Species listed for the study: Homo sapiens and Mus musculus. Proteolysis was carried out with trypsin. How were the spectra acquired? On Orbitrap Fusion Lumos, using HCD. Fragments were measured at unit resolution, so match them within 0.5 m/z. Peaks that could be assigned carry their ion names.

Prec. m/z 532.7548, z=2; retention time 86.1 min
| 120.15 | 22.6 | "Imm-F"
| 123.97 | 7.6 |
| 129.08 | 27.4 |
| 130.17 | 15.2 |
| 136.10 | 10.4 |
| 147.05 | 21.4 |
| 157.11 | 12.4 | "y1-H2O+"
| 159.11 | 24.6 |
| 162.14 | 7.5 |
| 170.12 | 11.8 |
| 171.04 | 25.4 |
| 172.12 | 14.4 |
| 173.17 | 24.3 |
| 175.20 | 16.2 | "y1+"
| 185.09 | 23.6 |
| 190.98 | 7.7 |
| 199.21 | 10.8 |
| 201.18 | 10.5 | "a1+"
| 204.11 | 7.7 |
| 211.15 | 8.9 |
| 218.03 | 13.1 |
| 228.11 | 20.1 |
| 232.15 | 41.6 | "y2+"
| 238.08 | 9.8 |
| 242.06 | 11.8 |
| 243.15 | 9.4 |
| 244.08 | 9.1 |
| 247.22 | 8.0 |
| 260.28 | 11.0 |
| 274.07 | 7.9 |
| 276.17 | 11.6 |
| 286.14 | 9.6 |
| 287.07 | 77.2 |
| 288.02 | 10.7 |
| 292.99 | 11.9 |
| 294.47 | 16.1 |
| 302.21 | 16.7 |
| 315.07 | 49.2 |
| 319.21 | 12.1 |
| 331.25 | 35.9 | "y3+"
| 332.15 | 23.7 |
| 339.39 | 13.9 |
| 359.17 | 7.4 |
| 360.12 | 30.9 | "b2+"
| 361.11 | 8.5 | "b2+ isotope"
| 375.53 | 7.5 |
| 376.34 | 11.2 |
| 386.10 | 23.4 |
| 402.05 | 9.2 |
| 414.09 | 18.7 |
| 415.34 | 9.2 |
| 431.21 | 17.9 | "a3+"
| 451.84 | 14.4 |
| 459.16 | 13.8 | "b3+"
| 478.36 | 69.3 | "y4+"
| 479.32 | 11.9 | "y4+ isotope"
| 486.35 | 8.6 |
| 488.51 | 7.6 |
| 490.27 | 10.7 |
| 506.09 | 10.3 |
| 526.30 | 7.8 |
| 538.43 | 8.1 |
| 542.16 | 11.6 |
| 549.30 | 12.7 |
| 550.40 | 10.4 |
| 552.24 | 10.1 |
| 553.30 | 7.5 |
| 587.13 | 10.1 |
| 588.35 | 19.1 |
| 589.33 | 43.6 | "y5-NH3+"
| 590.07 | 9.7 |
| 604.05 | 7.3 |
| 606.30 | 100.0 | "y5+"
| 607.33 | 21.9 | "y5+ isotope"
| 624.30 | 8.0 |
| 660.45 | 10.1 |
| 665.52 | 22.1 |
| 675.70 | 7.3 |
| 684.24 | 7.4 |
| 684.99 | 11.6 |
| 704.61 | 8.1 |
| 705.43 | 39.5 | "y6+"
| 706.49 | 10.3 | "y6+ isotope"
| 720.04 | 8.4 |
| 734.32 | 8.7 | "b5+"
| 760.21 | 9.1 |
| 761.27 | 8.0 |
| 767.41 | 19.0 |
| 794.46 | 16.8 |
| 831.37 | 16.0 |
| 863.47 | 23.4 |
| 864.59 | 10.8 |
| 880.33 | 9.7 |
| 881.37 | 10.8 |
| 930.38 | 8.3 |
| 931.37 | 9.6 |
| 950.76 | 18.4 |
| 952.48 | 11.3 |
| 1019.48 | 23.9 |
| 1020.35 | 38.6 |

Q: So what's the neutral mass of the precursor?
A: It comes to 1063.495 Da, via (m/z − 1.00728) × 2.

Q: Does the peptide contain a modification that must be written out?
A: Yes, report N-ethylmaleimide on C1.

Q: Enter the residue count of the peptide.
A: The peptide has 8 residues.

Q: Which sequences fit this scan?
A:
  C[+125.0477]MVQFVGR 99%

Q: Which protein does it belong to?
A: Mitochondrial carrier homolog 1 (MTCH1, Q9NZJ7, Homo sapiens), residues 222 to 229 (shared; other genes: 1).

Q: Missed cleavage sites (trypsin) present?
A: None were missed.